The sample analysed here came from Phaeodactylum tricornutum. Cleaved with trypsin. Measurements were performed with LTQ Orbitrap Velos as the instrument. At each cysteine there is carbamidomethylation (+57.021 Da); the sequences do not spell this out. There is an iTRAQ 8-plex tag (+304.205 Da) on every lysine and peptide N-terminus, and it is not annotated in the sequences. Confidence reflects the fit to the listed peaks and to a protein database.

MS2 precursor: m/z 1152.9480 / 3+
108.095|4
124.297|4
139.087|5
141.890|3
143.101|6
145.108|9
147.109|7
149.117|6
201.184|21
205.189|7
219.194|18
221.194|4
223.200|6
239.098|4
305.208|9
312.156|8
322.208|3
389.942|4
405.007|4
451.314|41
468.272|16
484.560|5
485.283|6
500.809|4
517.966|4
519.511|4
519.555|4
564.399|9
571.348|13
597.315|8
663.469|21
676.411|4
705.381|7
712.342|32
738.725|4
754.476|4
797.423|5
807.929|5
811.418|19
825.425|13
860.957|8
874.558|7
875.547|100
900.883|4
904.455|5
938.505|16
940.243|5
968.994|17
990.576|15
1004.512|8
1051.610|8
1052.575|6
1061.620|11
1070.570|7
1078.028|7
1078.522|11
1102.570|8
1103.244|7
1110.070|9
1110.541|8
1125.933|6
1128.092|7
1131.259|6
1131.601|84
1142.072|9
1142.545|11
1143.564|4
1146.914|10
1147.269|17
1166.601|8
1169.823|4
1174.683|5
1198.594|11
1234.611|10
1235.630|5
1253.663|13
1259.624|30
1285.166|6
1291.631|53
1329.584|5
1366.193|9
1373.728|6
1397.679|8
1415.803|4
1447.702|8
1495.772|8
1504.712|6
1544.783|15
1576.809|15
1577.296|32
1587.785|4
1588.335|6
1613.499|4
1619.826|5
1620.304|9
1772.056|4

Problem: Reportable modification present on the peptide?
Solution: Yes. To report: oxidation on M16.

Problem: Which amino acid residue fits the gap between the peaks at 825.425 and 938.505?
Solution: Peak-to-peak difference 113.080; matches leucine or isoleucine (L/I), residue mass 113.084.

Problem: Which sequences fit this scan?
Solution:
1. YEDLLISDRPDVSEAM(+15.99)QLADPDVIK: 90%

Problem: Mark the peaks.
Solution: 875.547 [y5]; 1131.601 [precursor-CH4SO+++]; 1291.631 [b20++]; 451.314 [y1]; 712.342 [b3]; 663.469 [y3]; 811.418 [b11++]; 1147.269 [precursor-NH3+++]; 968.994 [b14++]; 468.272 [b1]; 938.505 [b5]; 990.576 [y6]; 825.425 [b4]; 1253.663 [b8]; 1061.620 [y7]; 1198.594 [b18++]; 1078.522 [b16++ isotope]; 1146.914 [precursor-H2O+++]; 1142.072 [b17++]; 564.399 [y2]; 1051.610 [b6]; 312.156 [int. PDV]; 597.315 [b2]; 1397.679 [b22++]; 1004.512 [b15++]; 860.957 [b12++]; 1102.570 [y17++]; 1078.028 [b16++]; 705.381 [b9++]; 1174.683 [y8]; 904.455 [b13++]; 1235.630 [b8-H2O]

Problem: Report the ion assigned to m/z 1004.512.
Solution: At m/z 1004.512: b15++, corresponding to the first 15 residues (YEDLLISDRPDVSEA), charge 2+.

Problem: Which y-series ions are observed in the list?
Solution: y1, y2, y3, y5, y6, y7, y8 and y17.

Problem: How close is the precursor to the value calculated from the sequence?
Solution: The m/z should be 1152.9391 in theory, so the error is +7.7 ppm.